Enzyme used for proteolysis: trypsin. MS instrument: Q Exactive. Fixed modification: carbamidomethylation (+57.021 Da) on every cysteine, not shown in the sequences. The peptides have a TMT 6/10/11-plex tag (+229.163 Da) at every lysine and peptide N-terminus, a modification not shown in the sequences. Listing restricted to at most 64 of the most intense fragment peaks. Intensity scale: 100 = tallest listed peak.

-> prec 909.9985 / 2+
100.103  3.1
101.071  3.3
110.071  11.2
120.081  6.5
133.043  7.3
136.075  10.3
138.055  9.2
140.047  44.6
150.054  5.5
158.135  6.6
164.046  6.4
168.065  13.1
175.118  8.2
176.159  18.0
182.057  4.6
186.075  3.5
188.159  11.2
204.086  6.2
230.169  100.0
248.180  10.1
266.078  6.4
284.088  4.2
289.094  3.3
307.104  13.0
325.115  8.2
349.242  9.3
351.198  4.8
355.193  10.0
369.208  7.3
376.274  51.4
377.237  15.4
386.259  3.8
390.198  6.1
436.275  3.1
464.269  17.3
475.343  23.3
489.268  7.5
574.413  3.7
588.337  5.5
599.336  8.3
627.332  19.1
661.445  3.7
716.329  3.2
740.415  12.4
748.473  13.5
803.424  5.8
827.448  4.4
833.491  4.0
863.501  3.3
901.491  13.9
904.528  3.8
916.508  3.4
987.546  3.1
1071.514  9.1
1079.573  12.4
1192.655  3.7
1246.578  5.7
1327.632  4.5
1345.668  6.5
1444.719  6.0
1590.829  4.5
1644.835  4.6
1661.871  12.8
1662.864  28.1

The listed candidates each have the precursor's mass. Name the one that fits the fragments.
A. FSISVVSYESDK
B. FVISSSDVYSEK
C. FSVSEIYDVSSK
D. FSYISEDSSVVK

Answer D: FSYISEDSSVVK. b and y ion matches: 3 for A, 2 for B, 3 for C and 14 for D.

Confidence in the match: high
What each peak is: 230.17 -> intact tag, 376.27 -> y1+, 475.34 -> y2+, 627.33 -> b3+, 464.27 -> b2+, 377.24 -> b1+, 748.47 -> y5+, 1079.57 -> y8+, 740.42 -> b4+, 136.08 -> imm. Y, 349.24 -> a1+, 1071.51 -> b7+, 599.34 -> a3+, 120.08 -> imm. F, 827.45 -> b5+, 574.41 -> y3+, 1192.66 -> y9+, 661.45 -> y4+, 863.50 -> y6+, 436.28 -> a2+